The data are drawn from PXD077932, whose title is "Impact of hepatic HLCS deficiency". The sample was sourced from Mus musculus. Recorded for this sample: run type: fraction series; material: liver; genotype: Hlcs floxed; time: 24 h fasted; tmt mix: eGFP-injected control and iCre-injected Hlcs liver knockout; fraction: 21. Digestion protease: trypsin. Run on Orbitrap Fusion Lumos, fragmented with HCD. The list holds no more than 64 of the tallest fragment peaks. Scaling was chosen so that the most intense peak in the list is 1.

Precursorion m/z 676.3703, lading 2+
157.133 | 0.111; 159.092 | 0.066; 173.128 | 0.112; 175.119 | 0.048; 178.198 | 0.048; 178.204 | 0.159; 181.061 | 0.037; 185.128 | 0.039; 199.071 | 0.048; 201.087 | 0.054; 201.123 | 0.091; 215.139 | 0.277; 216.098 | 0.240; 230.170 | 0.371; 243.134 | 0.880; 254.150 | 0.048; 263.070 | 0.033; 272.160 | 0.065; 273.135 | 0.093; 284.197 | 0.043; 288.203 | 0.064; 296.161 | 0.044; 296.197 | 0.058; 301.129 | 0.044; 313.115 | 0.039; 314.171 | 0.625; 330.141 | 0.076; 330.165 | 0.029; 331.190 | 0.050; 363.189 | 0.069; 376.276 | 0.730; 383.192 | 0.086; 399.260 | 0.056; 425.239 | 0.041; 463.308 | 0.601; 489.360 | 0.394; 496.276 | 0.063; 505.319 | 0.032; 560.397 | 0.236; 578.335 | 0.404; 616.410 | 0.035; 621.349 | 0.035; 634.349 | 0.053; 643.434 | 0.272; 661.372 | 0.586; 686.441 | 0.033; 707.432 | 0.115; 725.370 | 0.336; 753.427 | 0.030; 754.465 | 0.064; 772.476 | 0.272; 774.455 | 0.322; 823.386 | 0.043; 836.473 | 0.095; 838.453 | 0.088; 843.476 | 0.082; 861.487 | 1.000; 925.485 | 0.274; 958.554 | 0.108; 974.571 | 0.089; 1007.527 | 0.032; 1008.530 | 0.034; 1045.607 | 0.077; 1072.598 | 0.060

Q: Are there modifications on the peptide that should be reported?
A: Yes, the peptide is modified: oxidation on M7 and a TMT 6/10/11-plex tag on K10.

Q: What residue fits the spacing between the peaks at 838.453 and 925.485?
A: Delta = 87.032; match: serine (S) (residue mass 87.032).

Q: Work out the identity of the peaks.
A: [(376.276, "y1 +K(+229.16)"), (463.308, "y2 +S"), (578.335, "y3 +D"), (725.370, "y4 +M(+15.99)"), (838.453, "y5 +I"), (925.485, "y6 +S"), (243.134, "b2 +LE"), (314.171, "b3 +A"), (661.372, "y4-CH4SO"), (774.455, "y5-CH4SO"), (861.487, "y6-CH4SO"), (974.571, "y7-CH4SO"), (1045.607, "y8-CH4SO"), (296.161, "b3-H2O"), (496.276, "b5-H2O"), (215.139, "a2"), (157.133, "internal-AI-CO"), (173.128, "internal-IS-CO"), (185.128, "internal-AI"), (201.087, "internal-EA"), (201.123, "internal-IS"), (254.150, "internal-AIS-H2O"), (263.070, "internal-M(+15.99)D"), (272.160, "internal-AIS"), (230.170, "whole tag")]

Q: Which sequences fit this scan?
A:
1. LEAISIM(+15.99)DSK(+229.16), probability 99%

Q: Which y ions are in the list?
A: y1, y2, y3, y4, y5 and y6.

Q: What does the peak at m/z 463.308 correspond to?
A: m/z: 463.308 | Ion: y2 | Description: the last 2 residues (SK), charge 1+

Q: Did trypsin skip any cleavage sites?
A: Zero missed sites.

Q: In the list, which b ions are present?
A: b2 and b3.